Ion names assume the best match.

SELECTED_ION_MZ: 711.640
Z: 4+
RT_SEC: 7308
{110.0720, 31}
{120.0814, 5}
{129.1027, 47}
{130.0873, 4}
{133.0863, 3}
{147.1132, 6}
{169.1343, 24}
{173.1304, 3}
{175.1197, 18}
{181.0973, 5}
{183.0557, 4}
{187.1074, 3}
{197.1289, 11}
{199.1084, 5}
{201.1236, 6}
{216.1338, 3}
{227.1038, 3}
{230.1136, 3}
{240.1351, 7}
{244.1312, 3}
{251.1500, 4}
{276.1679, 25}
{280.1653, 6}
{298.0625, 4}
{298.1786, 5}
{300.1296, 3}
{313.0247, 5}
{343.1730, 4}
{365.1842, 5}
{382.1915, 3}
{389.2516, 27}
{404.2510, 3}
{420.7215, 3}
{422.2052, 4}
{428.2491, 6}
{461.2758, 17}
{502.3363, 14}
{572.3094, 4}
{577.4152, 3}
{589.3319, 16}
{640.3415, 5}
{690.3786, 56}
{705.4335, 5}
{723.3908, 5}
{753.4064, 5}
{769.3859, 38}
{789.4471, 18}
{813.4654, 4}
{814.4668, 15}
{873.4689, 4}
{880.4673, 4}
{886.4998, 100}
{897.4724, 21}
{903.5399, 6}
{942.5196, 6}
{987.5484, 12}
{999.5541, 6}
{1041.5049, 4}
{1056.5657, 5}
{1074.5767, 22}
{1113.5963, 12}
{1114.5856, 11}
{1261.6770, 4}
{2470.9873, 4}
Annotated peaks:
147.1132 y1
404.2510 y4
461.2758 y5
589.3319 y6
690.3786 y7
789.4471 y8
886.4998 y9
987.5484 y10
1074.5767 y11
343.1730 b3
640.3415 b6
769.3859 b7
897.4724 b8
129.1027 y1-H2O
130.0873 y1-NH3
572.3094 y6-NH3
1056.5657 y11-H2O
169.1343 PV-CO internal
173.1304 SL-CO internal
181.0973 TP-H2O internal
187.1074 SV internal
197.1289 PV internal
199.1084 TP internal
201.1236 SL internal
227.1038 PE internal
230.1136 TQ internal
251.1500 IH internal
280.1653 PSL-H2O internal
298.1786 PSL internal
110.0720 H immonium
Top hit: ADRPSLEKPEPIHLSVSTPVTQGGTVK, probability 99%
Modifications: none
Theoretical neutral mass: 2842.5189 Da
Explained intensity: 67%
Taxon: Homo sapiens

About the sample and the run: Organism(s): Homo sapiens. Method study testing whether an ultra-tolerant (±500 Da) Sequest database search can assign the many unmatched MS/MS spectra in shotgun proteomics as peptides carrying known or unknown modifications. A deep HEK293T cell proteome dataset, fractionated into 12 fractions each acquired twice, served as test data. Recorded for this sample: strain: HEK293T; material: cells; method: Q Exactive, data-dependent MS/MS. Protease: trypsin. Which fragmentation method? HCD.